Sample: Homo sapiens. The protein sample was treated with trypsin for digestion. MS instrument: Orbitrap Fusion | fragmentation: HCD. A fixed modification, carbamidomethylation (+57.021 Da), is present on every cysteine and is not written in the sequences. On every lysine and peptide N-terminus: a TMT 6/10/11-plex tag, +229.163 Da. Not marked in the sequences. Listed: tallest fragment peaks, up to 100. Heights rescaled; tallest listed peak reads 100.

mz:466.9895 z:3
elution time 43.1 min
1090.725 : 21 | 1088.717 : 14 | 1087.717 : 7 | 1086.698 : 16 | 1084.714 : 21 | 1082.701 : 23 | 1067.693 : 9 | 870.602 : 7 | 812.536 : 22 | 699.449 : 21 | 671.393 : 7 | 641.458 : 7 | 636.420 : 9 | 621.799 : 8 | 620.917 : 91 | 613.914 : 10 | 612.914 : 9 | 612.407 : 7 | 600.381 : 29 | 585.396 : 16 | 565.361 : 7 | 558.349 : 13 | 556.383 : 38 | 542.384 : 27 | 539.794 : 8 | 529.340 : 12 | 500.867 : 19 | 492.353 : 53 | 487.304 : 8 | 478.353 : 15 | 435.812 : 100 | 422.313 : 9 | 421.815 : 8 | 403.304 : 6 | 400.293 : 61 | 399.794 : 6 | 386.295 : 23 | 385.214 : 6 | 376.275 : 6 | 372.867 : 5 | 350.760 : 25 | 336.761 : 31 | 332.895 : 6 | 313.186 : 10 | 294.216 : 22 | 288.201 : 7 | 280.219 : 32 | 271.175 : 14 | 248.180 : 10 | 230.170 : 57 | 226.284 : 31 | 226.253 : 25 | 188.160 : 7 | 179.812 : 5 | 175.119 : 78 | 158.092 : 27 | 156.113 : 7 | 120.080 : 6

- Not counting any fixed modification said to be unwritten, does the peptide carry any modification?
  No, there is none to report.

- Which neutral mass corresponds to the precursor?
  1397.947 Da, from (m/z − 1.00728) × 3.

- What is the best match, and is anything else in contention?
  1) KLVALQLR - confident, 99%

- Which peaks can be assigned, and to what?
  y_1 175.119, y_2 288.201, y_4 529.340, y_5 600.381, y_6 699.449, y_7 812.536, b_1 2+ 294.216, b_2 2+ 350.760, b_3 2+ 400.293, b_4 2+ 435.812, b_5 2+ 492.353, b_6 2+ 556.383, y_1-NH3 158.092, y_2-NH3 271.175, internal ALQ 313.186, intact tag 230.170